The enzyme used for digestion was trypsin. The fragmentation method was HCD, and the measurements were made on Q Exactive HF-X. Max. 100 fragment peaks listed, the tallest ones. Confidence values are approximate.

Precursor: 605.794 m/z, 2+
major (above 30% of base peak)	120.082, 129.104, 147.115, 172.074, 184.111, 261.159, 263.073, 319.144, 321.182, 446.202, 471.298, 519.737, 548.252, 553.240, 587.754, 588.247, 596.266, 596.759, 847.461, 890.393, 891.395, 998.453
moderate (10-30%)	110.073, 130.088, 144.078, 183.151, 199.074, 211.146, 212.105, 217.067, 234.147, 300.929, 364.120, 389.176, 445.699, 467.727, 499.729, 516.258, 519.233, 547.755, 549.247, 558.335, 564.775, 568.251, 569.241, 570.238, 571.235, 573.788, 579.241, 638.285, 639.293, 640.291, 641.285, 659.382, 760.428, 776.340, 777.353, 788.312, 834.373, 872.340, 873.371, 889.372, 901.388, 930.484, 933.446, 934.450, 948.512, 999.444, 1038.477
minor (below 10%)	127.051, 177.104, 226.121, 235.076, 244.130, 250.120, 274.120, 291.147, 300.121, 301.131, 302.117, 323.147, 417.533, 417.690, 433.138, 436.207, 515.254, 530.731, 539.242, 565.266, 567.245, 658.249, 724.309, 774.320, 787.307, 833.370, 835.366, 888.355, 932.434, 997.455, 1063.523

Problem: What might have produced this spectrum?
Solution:
1) M[Oxidation]DTSTTSPINK, probability 99%

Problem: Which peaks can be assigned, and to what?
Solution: 129.104 is y1-H2O; 130.088 is y1-NH3; 147.115 is y1; 199.074 is b2-CH4SO; 235.076 is a2; 244.130 is y2-NH3; 261.159 is y2; 263.073 is b2; 300.121 is b3-CH4SO; 364.120 is b3; 433.138 is b4-H2O; 471.298 is y4; 558.335 is y5; 573.788 is prec-CH4SO^2; 659.382 is y6; 760.428 is y7; 847.461 is y8; 948.512 is y9
Probable second peptide in the scan: NGFGGHAMDSSK/2 at m/z 604.27, with 172.074 is b2; 234.147 is y2; 319.144 is b3; 321.182 is y3; 436.207 is y4; 638.285 is y6; 641.285 is b7